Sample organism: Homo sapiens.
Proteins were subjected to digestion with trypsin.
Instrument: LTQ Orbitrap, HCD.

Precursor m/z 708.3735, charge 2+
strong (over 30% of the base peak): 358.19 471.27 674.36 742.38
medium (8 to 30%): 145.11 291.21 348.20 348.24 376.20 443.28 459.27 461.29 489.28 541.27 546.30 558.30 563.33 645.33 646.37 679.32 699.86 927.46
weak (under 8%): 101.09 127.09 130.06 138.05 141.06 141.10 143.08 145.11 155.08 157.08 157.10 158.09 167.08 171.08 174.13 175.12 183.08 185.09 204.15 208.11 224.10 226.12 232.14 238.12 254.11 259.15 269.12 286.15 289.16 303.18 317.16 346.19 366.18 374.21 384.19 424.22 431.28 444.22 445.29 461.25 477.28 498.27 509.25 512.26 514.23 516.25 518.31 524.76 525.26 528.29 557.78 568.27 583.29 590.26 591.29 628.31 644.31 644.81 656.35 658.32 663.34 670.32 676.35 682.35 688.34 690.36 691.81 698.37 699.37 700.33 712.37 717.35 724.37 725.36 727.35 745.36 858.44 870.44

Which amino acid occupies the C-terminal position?
R (arginine).

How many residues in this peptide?
It contains 13 residues.

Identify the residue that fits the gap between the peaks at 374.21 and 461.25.
The gap comes to 87.04. The residue that fits is serine (S), residue mass 87.03.

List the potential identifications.
(itraq4)-SGSLGQPSPSAQR (0.99)

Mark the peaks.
[(175.12, "y1"), (303.18, "y2"), (374.21, "y3"), (461.25, "y4"), (558.30, "y5"), (645.33, "y6"), (742.38, "y7"), (870.44, "y8"), (927.46, "y9"), (232.14, "b1"), (289.16, "b2"), (376.20, "b3"), (489.28, "b4"), (546.30, "b5"), (674.36, "b6"), (858.44, "b8"), (158.09, "y1-17"), (286.15, "y2-17"), (444.22, "y4-17"), (541.27, "y5-17"), (628.31, "y6-17"), (724.37, "y7-18"), (725.36, "y7-17"), (512.26, "y10-17^2+"), (358.19, "b3-18"), (471.27, "b4-18"), (528.29, "b5-18"), (656.35, "b6-18"), (204.15, "a1"), (348.20, "a3"), (461.29, "a4"), (518.31, "a5"), (646.37, "a6"), (699.37, "p-18^2+"), (699.86, "p-17^2+"), (157.10, "internal PS-28"), (167.08, "internal PS-18"), (185.09, "internal PS"), (226.12, "internal QP"), (384.19, "internal PSAQ"), (568.27, "internal PSPSAQ")]

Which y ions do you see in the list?
y1, y2, y3, y4, y5, y6, y7, y8 and y9.

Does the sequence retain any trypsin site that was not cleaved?
It has none.

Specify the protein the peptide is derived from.
Tensin-1 (TNS1, Q9HBL0), residues 1221 to 1233.